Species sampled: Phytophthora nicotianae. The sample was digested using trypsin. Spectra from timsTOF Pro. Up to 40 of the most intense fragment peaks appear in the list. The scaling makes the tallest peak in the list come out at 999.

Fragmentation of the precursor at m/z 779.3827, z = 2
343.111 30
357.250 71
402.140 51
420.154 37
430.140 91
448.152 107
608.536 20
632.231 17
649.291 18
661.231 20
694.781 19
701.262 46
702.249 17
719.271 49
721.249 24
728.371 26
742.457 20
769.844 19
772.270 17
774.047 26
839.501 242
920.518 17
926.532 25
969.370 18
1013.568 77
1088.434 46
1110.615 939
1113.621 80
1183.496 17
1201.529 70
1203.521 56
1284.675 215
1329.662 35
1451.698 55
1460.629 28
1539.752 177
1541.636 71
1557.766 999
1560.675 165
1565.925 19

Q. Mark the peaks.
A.
- 357.250: y3+
- 742.457: y7+
- 839.501: y8+
- 926.532: y9+
- 1013.568: y10+
- 1110.615: y11+
- 1284.675: y12+
- 448.152: b4+
- 632.231: b6+
- 719.271: b7+
- 1088.434: b11+
- 1201.529: b12+
- 430.140: b4-H2O+
- 701.262: b7-H2O+
- 969.370: b10-H2O+
- 1183.496: b12-H2O+
- 420.154: a4+
- 1557.766: precursor+

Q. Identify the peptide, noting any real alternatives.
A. DGTC[Propionamide]PSSPGNTLPLK (highly likely)

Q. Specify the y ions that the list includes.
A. y3, y7, y8, y9, y10, y11 and y12.